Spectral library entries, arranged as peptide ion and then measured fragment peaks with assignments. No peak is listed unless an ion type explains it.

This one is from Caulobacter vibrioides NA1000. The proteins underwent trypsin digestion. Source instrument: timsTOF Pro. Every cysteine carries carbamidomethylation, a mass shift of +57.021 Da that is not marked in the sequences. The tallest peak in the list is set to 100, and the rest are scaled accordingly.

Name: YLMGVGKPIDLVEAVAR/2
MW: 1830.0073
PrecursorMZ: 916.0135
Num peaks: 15
465.22 4 b4
536.29 3 a5
545.30 1 y5
564.28 2 b5
621.31 3 b6
634.38 1 y12(2+)
712.42 3 y14(2+)
749.40 3 b7
757.46 2 y7
777.94 4 y15(2+)
834.49 1 y16(2+)
1082.62 13 y10
1267.74 4 y12
1423.82 3 y14
1831.02 100 parent
Assignment confidence: almost certain

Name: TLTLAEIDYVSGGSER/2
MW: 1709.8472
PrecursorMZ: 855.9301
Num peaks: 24
215.14 28 b2
298.17 31 b3-H2O
304.16 9 y2
316.19 22 b3
373.18 19 y3-H2O
411.26 41 b4-H2O
415.22 28 TLAE internal
429.27 31 b4
472.31 18 a5
482.30 40 b5-H2O
500.31 12 b5
505.23 13 y5
575.25 11 y6-NH3
592.27 89 y6
611.34 36 b6-H2O
629.35 35 b6
691.34 13 y7
724.42 14 b7-H2O
740.36 17 y14-NH3(2+)
796.42 18 y15-H2O(2+)
969.43 100 y9
1082.52 49 y10
1211.56 10 y11
1282.59 36 y12
Assignment confidence: almost certain

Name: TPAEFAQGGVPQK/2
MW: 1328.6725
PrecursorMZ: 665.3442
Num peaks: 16
258.14 6 y2-NH3
372.22 65 y3
399.19 16 b4
528.24 12 b5-H2O
546.25 3 b5
585.34 15 y6
617.29 9 b6
713.39 13 y7
784.43 15 y8
842.36 7 b9-NH3
931.50 7 y9
958.47 25 b10
1060.55 4 y10
1131.57 3 y11
1228.63 20 y12
1329.68 100 parent
Assignment confidence: almost certain